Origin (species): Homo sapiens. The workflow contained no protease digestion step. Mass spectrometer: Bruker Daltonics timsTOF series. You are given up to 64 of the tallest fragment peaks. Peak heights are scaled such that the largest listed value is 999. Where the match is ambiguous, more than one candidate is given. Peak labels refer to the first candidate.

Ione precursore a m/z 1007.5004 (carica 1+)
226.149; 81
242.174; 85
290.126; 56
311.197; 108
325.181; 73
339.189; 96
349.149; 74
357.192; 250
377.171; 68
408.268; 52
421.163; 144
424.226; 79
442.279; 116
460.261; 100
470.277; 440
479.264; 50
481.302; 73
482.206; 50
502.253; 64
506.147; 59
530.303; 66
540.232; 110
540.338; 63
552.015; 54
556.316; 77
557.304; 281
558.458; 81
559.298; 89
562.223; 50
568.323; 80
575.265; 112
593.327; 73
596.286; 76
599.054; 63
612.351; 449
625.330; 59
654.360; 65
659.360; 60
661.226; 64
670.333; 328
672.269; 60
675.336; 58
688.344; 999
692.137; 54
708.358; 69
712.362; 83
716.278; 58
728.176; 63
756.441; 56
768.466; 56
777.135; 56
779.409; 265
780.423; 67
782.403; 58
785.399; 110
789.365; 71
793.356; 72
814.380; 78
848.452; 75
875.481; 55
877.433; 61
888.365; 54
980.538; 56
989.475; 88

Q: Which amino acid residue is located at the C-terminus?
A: Phenylalanine, F.

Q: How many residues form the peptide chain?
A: It has 9 residues.

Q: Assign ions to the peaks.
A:
y7: 779.409
b3 +MPK: 357.192
b4 +I: 470.277
b5 +S: 557.304
b6 +M: 688.344
b7 +P: 785.399
b6-H2O: 670.333
a4: 442.279
parent-H2O: 989.475
internal KISM: 460.261
internal PKISMP: 654.360
y7 isotope: 780.423

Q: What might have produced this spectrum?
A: MPKISMPGF
Match probability: 0.99
Runners-up: none found